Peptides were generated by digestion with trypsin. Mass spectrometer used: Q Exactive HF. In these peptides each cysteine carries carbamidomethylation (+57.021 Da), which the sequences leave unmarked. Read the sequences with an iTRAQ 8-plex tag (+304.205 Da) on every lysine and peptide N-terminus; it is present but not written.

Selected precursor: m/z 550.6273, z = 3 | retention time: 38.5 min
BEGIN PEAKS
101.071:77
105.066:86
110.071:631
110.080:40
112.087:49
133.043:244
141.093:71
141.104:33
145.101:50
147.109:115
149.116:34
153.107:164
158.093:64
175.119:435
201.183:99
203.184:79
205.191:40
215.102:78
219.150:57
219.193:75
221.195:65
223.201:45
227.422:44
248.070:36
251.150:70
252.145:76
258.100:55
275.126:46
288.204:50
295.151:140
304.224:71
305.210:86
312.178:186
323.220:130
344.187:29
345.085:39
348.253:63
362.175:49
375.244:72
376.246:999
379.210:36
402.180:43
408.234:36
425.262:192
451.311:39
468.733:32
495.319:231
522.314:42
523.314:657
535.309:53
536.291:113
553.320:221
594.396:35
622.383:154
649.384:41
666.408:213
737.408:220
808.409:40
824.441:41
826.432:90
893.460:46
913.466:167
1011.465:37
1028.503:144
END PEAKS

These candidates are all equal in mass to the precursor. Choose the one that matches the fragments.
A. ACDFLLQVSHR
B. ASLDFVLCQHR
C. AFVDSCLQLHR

The answer is C, AFVDSCLQLHR. b and y ions with a match: 3 for A, 3 for B and 13 for C.

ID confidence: 99%
Identified fragments: Imm-Q 101.071, Imm-H 110.071, Imm-R-NH3 112.087, Imm-C(cam) 133.043, y1-NH3 158.093, y1 175.119, internal-VD 215.102, internal-SC 248.070, internal-LH 251.150, y2-NH3 295.151, cleaved tag 305.210, y2 312.178, a1 348.253, b1 376.246, internal-QLH 379.210, internal-CLQ 402.180, y3-NH3 408.234, y3 425.262, a2 495.319, b2 523.314, y4-H2O 535.309, y4-NH3 536.291, y4 553.320, a3 594.396, b3 622.383, y5-NH3 649.384, y5 666.408, b4 737.408, b5 824.441, y6 826.432, y7 913.466, y8-NH3 1011.465, y8 1028.503